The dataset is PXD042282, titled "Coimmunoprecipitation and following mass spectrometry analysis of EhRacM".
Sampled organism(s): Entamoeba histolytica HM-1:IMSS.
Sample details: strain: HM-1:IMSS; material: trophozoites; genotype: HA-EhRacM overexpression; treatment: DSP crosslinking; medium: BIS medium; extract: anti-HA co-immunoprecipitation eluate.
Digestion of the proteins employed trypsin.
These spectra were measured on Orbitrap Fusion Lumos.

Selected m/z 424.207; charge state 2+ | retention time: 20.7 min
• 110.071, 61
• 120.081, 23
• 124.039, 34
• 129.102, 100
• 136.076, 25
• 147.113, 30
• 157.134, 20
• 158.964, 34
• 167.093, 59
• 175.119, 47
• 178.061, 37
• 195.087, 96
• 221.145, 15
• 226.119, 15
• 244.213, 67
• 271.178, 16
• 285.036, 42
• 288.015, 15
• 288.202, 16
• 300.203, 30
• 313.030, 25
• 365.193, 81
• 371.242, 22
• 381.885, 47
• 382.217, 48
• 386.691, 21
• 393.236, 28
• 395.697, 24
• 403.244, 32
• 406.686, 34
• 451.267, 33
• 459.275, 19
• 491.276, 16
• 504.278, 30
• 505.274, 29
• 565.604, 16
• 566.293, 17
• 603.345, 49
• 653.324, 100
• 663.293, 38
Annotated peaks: 110.071 imm H, 136.076 imm Y, 167.093 a2, 175.119 y1, 195.087 b2, 271.178 y2-NH3, 288.202 y2, 386.691 y6-H2O++, 395.697 y6++, 451.267 y3, 566.293 y4, 653.324 y5
Putative peptide: GHSDYIR
Confidence: 0.99
Share of listed intensity explained: 35%
Bond coverage: 6 of 6
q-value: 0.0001
Protein: Beta'-coat protein (EHI_118050, C4LYY9)
Organism: Entamoeba histolytica
Order not fixed by the main ion series: none